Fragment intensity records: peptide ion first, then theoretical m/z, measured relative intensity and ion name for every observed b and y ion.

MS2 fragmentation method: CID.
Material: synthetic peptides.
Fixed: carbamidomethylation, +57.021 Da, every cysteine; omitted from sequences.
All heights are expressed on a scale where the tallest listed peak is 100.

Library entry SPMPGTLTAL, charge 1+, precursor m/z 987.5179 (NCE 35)
304.187   1 [y3];
316.133   1 [b3];
413.185   1 [b4];
417.271   1 [y4];
470.207   6 [b5];
518.318   1 [y5];
571.254   3 [b6];
575.340   1 [y6];
672.393   100 [y7];
684.339   14 [b7];
785.386   14 [b8];
803.433   23 [y8];
856.423   31 [b9];
900.486   1 [y9]

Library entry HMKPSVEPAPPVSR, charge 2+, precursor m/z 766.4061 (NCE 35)
262.151   1 [y2];
269.107   20 [b2];
361.219   2 [y3];
362.211   2 [y7 2+];
397.202   10 [b3];
405.202   1 [b7 2+];
458.272   2 [y4];
476.267   1 [y9 2+];
489.247   1 [b9 2+];
494.254   1 [b4];
555.325   8 [y5];
568.309   5 [y11 2+];
581.286   1 [b5];
586.300   1 [b11 2+];
626.362   1 [y6];
632.356   47 [y12 2+];
679.350   1 [b13 2+];
680.355   6 [b6];
697.877   7 [y13 2+];
723.415   28 [y7];
809.397   10 [b7];
852.457   10 [y8];
906.450   1 [b8];
951.526   2 [y9];
977.487   6 [b9];
1038.558   4 [y10];
1074.540   1 [b10];
1135.611   100 [y11];
1171.593   1 [b11];
1263.706   15 [y12];
1270.661   1 [b12];
1357.693   1 [b13];
1394.746   1 [y13]

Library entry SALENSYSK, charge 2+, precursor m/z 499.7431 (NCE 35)
147.113   1 [y1];
159.076   12 [b2];
234.145   6 [y2];
272.160   15 [b3];
364.167   1 [y6 2+];
397.208   5 [y3];
401.203   12 [b4];
420.709   100 [y7 2+];
456.227   4 [y8 2+];
484.240   8 [y4];
515.246   3 [b5];
598.283   34 [y5];
602.278   2 [b6];
727.326   66 [y6];
765.341   4 [b7];
840.410   81 [y7];
852.373   3 [b8];
911.447   1 [y8]

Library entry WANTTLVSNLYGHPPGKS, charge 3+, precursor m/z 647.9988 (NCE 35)
234.145   1 [y2];
243.140   1 [y5 2+];
258.124   7 [b2];
340.180   1 [y7 2+];
372.167   3 [b3];
388.219   2 [y4];
421.711   2 [y8 2+];
473.214   3 [b4];
478.253   2 [y9 2+];
485.272   14 [y5];
535.275   7 [y10 2+];
574.262   8 [b5];
578.791   10 [y11 2+];
622.331   8 [y6];
628.325   32 [y12 2+];
679.352   3 [y7];
684.867   24 [y13 2+];
687.346   3 [b6];
729.362   8 [b13 2+];
735.391   26 [y14 2+];
785.915   19 [y15 2+];
786.414   19 [b7];
826.415   3 [b15 2+];
842.936   100 [y16 2+];
873.446   1 [b8];
878.455   24 [y17 2+];
918.973   2 [b17 2+];
955.500   1 [y9];
987.489   2 [b9];
1069.542   2 [y10];
1100.573   1 [b10];
1156.575   1 [y11];
1255.643   1 [y12];
1263.637   1 [b11];
1320.658   1 [b12];
1368.727   1 [y13]

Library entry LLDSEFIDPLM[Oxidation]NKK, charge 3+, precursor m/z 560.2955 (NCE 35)
195.129   1 [y3 2+];
227.175   7 [b2];
275.208   1 [y2];
325.189   1 [y5 2+];
342.202   2 [b3];
373.715   5 [y6 2+];
389.251   1 [y3];
429.234   1 [b4];
431.229   1 [y7 2+];
487.771   1 [y8 2+];
536.286   1 [y4];
625.826   1 [y10 2+];
649.370   1 [y5];
669.342   8 [y11 2+];
705.345   1 [b6];
726.856   100 [y12 2+];
746.423   4 [y6];
766.887   1 [b13 2+];
783.398   13 [y13 2+];
818.429   1 [b7];
861.450   1 [y7];
933.456   1 [b8];
974.534   1 [y8];
1030.509   1 [b9];
1121.602   1 [y9];
1143.593   1 [b10];
1250.645   1 [y10]

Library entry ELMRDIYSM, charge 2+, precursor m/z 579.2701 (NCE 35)
237.090   87 [y2];
243.134   5 [b2];
323.155   1 [b5 2+];
374.174   1 [b3];
379.697   1 [b6 2+];
400.154   54 [y3];
458.207   2 [y7 2+];
461.229   9 [b7 2+];
504.745   44 [b8 2+];
513.238   5 [y4];
514.749   3 [y8 2+];
530.276   6 [b4];
628.265   4 [y5];
645.302   4 [b5];
758.387   58 [b6];
784.366   9 [y6];
915.406   15 [y7];
921.450   100 [b7];
1008.482   45 [b8];
1028.490   1 [y8]

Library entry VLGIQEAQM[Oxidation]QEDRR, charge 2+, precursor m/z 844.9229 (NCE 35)
270.181   5 [b3];
331.220   100 [y2];
383.265   3 [b4];
446.247   12 [y3];
489.725   1 [y7 2+];
511.324   4 [b5];
525.243   12 [y8 2+];
575.290   2 [y4];
589.765   4 [y9 2+];
640.366   12 [b6];
653.794   2 [y10 2+];
703.348   4 [y5];
710.336   4 [y11 2+];
711.404   13 [b7];
738.847   11 [y12 2+];
757.867   1 [b13 2+];
795.389   23 [y13 2+];
839.462   1 [b8];
978.442   1 [y7];
986.498   12 [b9];
1049.479   13 [y8];
1114.556   8 [b10];
1178.522   1 [y9];
1243.599   7 [b11];
1306.580   1 [y10];
1358.626   62 [b12];
1476.686   1 [y12];
1514.727   12 [b13]

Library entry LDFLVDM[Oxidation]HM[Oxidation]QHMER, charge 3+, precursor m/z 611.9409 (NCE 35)
175.119   1 [y1];
218.105   1 [y3 2+];
229.118   8 [b2];
286.634   1 [y4 2+];
304.162   1 [y2];
350.663   1 [y5 2+];
376.187   21 [b3];
424.181   1 [y6 2+];
435.202   1 [y3];
489.271   8 [b4];
492.711   1 [y7 2+];
494.234   2 [b8 2+];
566.228   24 [y8 2+];
572.261   4 [y4];
588.339   9 [b5];
623.742   37 [y9 2+];
673.276   98 [y10 2+];
700.310   1 [b11 2+];
700.320   1 [y5];
703.366   4 [b6];
729.818   44 [y11 2+];
765.831   1 [b12 2+];
803.352   100 [y12 2+];
830.352   2 [b13 2+];
847.355   1 [y6];
850.401   1 [b7];
860.866   31 [y13 2+];
1131.449   1 [y8];
1530.654   1 [b12]

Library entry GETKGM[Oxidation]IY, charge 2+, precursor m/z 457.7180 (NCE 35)
182.081   50 [y1];
187.071   15 [b2];
237.121   1 [b5 2+];
288.119   4 [b3];
295.165   22 [y2];
310.639   1 [b6 2+];
314.162   1 [y5 2+];
364.686   2 [y6 2+];
367.181   10 [b7 2+];
429.207   14 [y7 2+];
442.201   2 [y3];
473.235   1 [b5];
499.222   6 [y4];
620.271   29 [b6];
627.317   8 [y5];
728.365   51 [y6];
733.355   100 [b7];
857.407   1 [y7]

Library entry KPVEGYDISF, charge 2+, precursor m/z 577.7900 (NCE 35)
166.086   9 [y1];
226.155   1 [b2];
253.118   57 [y2];
256.147   1 [b5 2+];
325.223   5 [b3];
366.202   3 [y3];
395.193   1 [b7 2+];
451.735   4 [b8 2+];
454.266   5 [b4];
481.229   11 [y4];
495.251   32 [b9 2+];
511.287   2 [b5];
644.293   1 [y5];
674.351   11 [b6];
701.314   2 [y6];
789.378   11 [b7];
830.357   4 [y7];
902.462   100 [b8];
929.425   2 [y8];
989.494   59 [b9];
1026.478   1 [y9]

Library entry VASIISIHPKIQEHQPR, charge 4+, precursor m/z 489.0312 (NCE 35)
171.113   3 [b2];
175.119   1 [y1];
258.145   1 [b3];
269.148   1 [y4 2+];
272.172   1 [y2];
303.163   1 [y7 3+];
345.861   1 [y8 3+];
349.550   1 [b10 3+];
371.229   1 [b4];
378.212   1 [y9 3+];
387.245   1 [b11 3+];
397.699   1 [y6 2+];
400.230   1 [y3];
411.248   1 [b8 2+];
423.899   1 [y10 3+];
454.241   1 [y7 2+];
459.774   2 [b9 2+];
461.593   2 [y11 3+];
472.945   1 [b13 3+];
490.604   1 [y12 3+];
518.288   1 [y8 2+];
528.299   30 [y13 3+];
537.289   1 [y4];
565.993   5 [y14 3+];
566.815   5 [y9 2+];
571.345   1 [b6];
580.364   1 [b11 2+];
593.669   1 [b16 3+];
595.004   100 [y15 3+];
618.683   18 [y16 3+];
635.344   2 [y10 2+];
644.393   1 [b12 2+];
666.332   1 [y5];
684.429   1 [b7];
691.886   1 [y11 2+];
735.402   2 [y12 2+];
777.444   1 [b14 2+];
791.944   2 [y13 2+];
794.390   1 [y6];
821.488   1 [b8];
848.486   1 [y14 2+];
907.474   1 [y7];
918.541   1 [b9];
1035.569   1 [y8];
1046.636   1 [b10];
1132.622   1 [y9];
1159.720   1 [b11]

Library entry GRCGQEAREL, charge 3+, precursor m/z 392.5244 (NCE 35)
132.102   5 [y1];
187.584   1 [b3 2+];
214.130   11 [b2];
216.095   3 [b4 2+];
244.645   4 [y4 2+];
261.145   2 [y2];
280.124   85 [b5 2+];
309.166   7 [y5 2+];
344.645   52 [b6 2+];
373.196   3 [y6 2+];
374.160   7 [b3];
380.164   19 [b7 2+];
401.706   1 [y7 2+];
417.246   31 [y3];
431.182   11 [b4];
458.214   6 [b8 2+];
481.722   7 [y8 2+];
488.283   100 [y4];
522.736   45 [b9 2+];
559.241   16 [b5];
617.325   96 [y5];
688.283   2 [b6];
745.384   1 [y6]

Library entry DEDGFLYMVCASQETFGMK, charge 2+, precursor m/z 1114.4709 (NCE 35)
335.175   3 [y3];
360.104   2 [b3];
417.125   1 [b4];
482.243   6 [y4];
564.194   6 [b5];
583.291   9 [y5];
629.284   1 [y11 2+];
677.278   10 [b6];
712.333   13 [y6];
776.336   2 [y13 2+];
832.878   1 [y14 2+];
840.341   36 [b7];
840.392   36 [y7];
906.412   3 [y15 2+];
927.424   36 [y8];
971.382   24 [b8];
992.436   5 [y17 2+];
998.461   31 [y9];
1056.957   4 [y18 2+];
1070.450   57 [b9];
1158.492   100 [y10];
1230.481   13 [b10];
1257.560   47 [y11];
1301.518   19 [b11];
1388.550   75 [b12];
1388.601   75 [y12];
1516.608   6 [b13];
1551.664   44 [y13];
1645.651   5 [b14];
1664.748   17 [y14];
1746.699   5 [b15];
1811.817   1 [y15];
1868.838   1 [y16];
1893.767   4 [b16];
1950.788   2 [b17];
1983.865   1 [y17]

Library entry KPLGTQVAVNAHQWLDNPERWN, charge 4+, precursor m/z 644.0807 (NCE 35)
226.155   1 [b2];
238.124   1 [y3 2+];
249.158   1 [b5 2+];
313.187   3 [b6 2+];
319.140   7 [y2];
339.239   3 [b3];
351.172   75 [y5 2+];
362.721   5 [b7 2+];
396.261   1 [b4];
398.240   15 [b8 2+];
406.231   1 [b12 3+];
408.193   22 [y6 2+];
447.774   18 [b9 2+];
465.707   10 [y7 2+];
475.241   10 [y3];
497.308   5 [b5];
504.795   4 [b10 2+];
510.944   21 [b14 3+];
522.249   6 [y8 2+];
522.580   6 [y12 3+];
540.314   6 [b11 2+];
548.639   26 [b15 3+];
560.594   3 [y13 3+];
586.981   41 [b16 3+];
593.617   5 [y14 3+];
604.284   23 [y4];
615.289   12 [y9 2+];
617.296   7 [y15 3+];
624.995   62 [b17 3+];
625.367   62 [b6];
650.319   1 [y16 3+];
657.346   2 [b18 3+];
672.873   9 [b13 2+];
679.318   3 [y10 2+];
700.360   7 [b19 3+];
701.337   68 [y5];
724.435   12 [b7];
726.687   3 [y18 3+];
745.695   3 [y19 3+];
747.847   12 [y11 2+];
765.912   87 [b14 2+];
783.366   7 [y12 2+];
783.389   7 [y20 3+];
795.472   14 [b8];
814.421   32 [b21 3+];
815.379   37 [y6];
815.740   37 [y21 3+];
822.454   83 [b15 2+];
840.387   14 [y13 2+];
879.968   86 [b16 2+];
889.922   13 [y14 2+];
894.541   4 [b9];
925.440   6 [y15 2+];
930.406   15 [y7];
936.989   100 [b17 2+];
974.974   5 [y16 2+];
985.516   1 [b18 2+];
1008.584   1 [b10];
1043.490   1 [y8];
1079.621   2 [b11];
1089.527   1 [y18 2+];
1128.088   1 [b20 2+];
1174.580   1 [y20 2+];
1216.680   1 [b12];
1229.570   1 [y9];
1344.738   1 [b13]